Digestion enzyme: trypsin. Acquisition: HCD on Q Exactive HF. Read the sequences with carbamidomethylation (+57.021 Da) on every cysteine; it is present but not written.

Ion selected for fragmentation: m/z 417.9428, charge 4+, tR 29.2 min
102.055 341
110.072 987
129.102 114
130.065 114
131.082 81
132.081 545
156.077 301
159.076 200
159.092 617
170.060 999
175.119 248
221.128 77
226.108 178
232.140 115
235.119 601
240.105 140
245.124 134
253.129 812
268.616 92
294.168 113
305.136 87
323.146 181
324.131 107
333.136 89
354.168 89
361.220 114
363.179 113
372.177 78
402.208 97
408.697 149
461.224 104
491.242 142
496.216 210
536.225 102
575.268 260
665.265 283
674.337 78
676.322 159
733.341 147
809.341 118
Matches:
1. WATHGEPSEVNAHPH (0.90)
Modifications: none
Chemical formula: C73H101N23O23
Theoretical neutral mass: 1667.7441 Da
Precursor error: -1.2 ppm
Matched intensity: 47%
Cleavage: one end was not made by the enzyme
Order taken from the database: W1-E9, A12-H13
Marked peaks:
102.055 341 imm(E)
110.072 987 imm(H)
129.102 114 ?
130.065 114 ?
131.082 81 ?
132.081 545 ?
156.077 301 y1
159.076 200 ?
159.092 617 imm(W)
170.060 999 ?
175.119 248 ?
221.128 77 ?
226.108 178 ?
232.140 115 ?
235.119 601 y2-H2O
240.105 140 ?
245.124 134 ?
253.129 812 y2
268.616 92 ?
294.168 113 ?
305.136 87 ?
323.146 181 internal NAH
324.131 107 internal HGE
333.136 89 ?
354.168 89 ?
361.220 114 ?
363.179 113 ?
372.177 78 y3-H2O
402.208 97 ?
408.697 149 ?
461.224 104 y4
491.242 142 ?
496.216 210 ?
536.225 102 ?
575.268 260 y5
665.265 283 ?
674.337 78 y6
676.322 159 ?
733.341 147 ?
809.341 118 ?